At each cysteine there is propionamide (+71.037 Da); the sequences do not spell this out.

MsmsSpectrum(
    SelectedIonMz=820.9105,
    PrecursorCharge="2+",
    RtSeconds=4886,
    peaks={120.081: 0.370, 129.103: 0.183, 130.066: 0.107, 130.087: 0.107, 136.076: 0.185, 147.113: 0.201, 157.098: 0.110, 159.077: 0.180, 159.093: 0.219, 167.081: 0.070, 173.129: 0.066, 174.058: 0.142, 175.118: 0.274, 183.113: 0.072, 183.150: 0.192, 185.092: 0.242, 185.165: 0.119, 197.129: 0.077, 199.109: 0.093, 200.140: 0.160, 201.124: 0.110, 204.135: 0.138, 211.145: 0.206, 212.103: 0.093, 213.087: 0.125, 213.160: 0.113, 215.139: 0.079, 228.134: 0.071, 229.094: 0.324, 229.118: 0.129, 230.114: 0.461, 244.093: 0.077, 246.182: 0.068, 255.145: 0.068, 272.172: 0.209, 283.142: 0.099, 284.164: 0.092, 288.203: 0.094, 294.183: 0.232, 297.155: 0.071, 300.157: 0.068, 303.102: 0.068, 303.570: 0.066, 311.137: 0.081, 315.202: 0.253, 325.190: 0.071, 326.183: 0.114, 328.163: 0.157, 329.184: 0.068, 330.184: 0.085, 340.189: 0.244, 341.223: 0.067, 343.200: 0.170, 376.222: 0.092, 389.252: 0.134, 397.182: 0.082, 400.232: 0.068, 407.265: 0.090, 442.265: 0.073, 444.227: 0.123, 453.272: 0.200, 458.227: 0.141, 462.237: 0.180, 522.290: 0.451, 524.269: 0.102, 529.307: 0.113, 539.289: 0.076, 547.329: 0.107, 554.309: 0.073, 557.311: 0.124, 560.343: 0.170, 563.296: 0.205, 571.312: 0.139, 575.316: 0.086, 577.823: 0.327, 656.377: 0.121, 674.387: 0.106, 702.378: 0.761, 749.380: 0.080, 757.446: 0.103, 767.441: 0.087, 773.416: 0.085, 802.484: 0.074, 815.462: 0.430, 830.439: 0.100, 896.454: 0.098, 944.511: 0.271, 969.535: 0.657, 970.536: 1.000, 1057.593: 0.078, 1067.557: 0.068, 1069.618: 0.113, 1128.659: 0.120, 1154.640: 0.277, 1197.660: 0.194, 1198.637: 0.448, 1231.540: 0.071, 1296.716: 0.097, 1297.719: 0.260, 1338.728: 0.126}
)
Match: (ac)-MEPSPLELPTDTLR
Posterior probability: 99%
Competing matches: nothing close
Formula: C71H117N17O25S
Precursor error: -3.8 ppm
Intensity explained: 19%
Protein: Kynureninase (KYNU, A0A3Q1MGN6)
Organism: Bos taurus
Peak identities: 175.118 -> y1, 288.203 -> y2, 389.252 -> y3, 702.378 -> y6, 815.462 -> y7, 944.511 -> y8, 1057.593 -> y9, 529.307 -> y9²⁺, 1154.640 -> y10, 577.823 -> y10²⁺, 1338.728 -> y12, 174.058 -> b1, 303.102 -> b2

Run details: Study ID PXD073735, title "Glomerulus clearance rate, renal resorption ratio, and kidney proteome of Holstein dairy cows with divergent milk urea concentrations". Taxonomy: Bos taurus. The sample: strain: German Holstein; material: kidney cortex and medulla; medium: total mixed ration, 15% crude protein. Proteolysis: trypsin. MS/MS acquired on Q Exactive HF.